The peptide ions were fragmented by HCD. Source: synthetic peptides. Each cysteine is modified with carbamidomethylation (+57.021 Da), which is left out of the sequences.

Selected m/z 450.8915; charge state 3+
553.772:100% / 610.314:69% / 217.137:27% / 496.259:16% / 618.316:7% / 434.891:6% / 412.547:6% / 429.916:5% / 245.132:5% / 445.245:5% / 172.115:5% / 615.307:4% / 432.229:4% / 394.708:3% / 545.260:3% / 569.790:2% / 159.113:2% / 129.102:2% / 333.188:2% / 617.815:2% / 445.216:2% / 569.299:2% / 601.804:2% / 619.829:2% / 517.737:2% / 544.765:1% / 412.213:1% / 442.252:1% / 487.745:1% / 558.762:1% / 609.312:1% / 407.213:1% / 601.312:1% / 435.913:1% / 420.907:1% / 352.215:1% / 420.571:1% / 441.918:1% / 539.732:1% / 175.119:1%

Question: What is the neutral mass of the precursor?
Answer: Using (m/z − 1.00728) × 3, the mass is 1349.653 Da.

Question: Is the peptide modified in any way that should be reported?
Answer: No modifications to list.

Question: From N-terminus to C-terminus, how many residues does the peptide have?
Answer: 11 amino acid residues.

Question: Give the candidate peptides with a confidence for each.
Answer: MLDQCRTLASR
Reliability: confident
Other candidates: n/a

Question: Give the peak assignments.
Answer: 175.12 (y1); 217.14 (a2); 245.13 (b2); 333.19 (y3); 352.22 (y6^2); 407.21 (y10^3); 432.23 (y7^2); 445.22 (prec-NH3^3); 487.75 (y8-NH3^2); 496.26 (y8^2); 544.77 (y9-H2O^2); 545.26 (b9^2); 553.77 (y9^2); 601.31 (y10-H2O^2); 601.80 (y10-NH3^2); 610.31 (y10^2)